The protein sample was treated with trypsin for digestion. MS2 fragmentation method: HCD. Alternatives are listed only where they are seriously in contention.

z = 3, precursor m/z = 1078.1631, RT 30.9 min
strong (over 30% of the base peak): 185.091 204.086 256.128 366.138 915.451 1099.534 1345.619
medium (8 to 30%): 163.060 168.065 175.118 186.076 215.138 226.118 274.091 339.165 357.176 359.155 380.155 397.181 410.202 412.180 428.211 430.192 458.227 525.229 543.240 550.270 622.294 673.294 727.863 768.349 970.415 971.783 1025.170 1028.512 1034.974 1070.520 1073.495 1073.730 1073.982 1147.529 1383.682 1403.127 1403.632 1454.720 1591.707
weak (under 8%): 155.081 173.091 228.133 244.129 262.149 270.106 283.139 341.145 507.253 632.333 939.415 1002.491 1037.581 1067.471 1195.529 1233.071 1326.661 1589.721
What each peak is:
175.118  y_1+
262.149  y_2+
632.333  y_5+
915.451  y_8+
458.227  y_8++
1002.491  y_9+
1099.534  y_10+
550.270  y_10++
1326.661  y_13+
1383.682  y_14+
1454.720  y_15+
727.863  y_15++
1034.974  y_23++
1147.529  y_25++
1233.071  y_27++
1345.619  y_30++
1403.127  y_31++
185.091  b_2+
256.128  b_3+
357.176  b_4+
428.211  b_5+
543.240  b_6+
768.349  b_9+
939.415  b_11+
244.129  y_4-NH3++
339.165  b_4-H2O+
410.202  b_5-H2O+
525.229  b_6-H2O+
228.133  a_3+
155.081  internal-PG
173.091  internal-AT
226.118  internal-PQ
270.106  internal-DPG
283.139  internal-QPG
341.145  internal-ADPG
359.155  internal-ATAD
397.181  internal-GNPQ
412.180  internal-PGEQ
1403.632  y_31++ 13C
Sequence: (+42.01)-AAATADPGAGNPQPGDSSGGGAGGGLPSPGEQELSR - 90%
Modified residues: acetylation on the N-terminus; Molecular formula: C131H206N42O54; Error: +0.3 ppm; Intensity explained: 67%; Backbone bonds with an ion: 17 of 35; Residues the ladder does not order: A1-A2, P7-A9, G10-N11, P12-Q13, P14-G21, G24-L26, P29-E31, Q32-L34